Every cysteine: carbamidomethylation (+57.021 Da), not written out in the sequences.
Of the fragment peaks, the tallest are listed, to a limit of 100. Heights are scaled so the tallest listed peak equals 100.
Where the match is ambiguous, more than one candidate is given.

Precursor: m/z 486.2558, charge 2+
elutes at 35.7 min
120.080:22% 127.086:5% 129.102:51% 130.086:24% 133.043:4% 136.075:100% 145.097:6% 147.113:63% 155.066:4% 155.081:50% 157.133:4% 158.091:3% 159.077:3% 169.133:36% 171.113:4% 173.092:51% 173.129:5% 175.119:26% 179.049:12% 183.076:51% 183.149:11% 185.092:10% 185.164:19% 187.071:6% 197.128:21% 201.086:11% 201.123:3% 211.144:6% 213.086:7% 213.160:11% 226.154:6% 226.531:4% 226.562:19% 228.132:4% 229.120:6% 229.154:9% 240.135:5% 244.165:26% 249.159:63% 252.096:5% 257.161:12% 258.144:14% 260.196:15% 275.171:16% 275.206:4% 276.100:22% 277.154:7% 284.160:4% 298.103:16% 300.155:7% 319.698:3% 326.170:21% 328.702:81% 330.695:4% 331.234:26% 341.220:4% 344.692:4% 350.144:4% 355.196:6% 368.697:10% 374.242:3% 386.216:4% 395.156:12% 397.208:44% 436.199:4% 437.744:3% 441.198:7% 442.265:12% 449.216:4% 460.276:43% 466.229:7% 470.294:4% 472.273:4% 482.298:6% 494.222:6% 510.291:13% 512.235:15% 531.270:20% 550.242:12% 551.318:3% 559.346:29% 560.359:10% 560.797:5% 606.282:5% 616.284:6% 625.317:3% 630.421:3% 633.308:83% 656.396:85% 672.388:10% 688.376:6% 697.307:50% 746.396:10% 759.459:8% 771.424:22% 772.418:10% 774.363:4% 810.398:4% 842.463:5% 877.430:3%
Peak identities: 129.10: y1-H2O | 130.09: y1-NH3 | 147.11: y1 | 173.09: a2 | 183.08: b2-H2O | 201.09: b2 | 260.20: y2 | 298.10: b3-H2O | 300.16: internal-VEA | 319.70: y6-H2O++ | 326.17: internal-PVE | 328.70: y6++ | 331.23: y3 | 386.22: y7++ | 395.16: b4-H2O | 397.21: internal-PVEA | 441.20: internal-DPVE | 442.27: y4-H2O | 460.28: y4 | 494.22: b5-H2O | 510.29: internal-PVEAI | 512.24: b5 | 559.35: y5 | 656.40: y6 | 771.42: y7 | 842.46: y8
Proposed peptide: EADPVEAIK, confident, 99%
PTMs: none | Precursor error: -0.1 ppm | Share of listed intensity explained: 44% | Bond coverage: 8 of 8 | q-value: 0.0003 | Source protein: Large ribosomal subunit protein uL10 (rplJ, A0ABX5QU46) | Organism: Fervidobacterium changbaicum | Order not fixed by the main ion series: none

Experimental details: Taxon: Fervidobacterium changbaicum. Sample conditions: strain: CBS-1; genome: CP026721. Proteins were subjected to digestion with trypsin. Spectra from Orbitrap Exploris 480.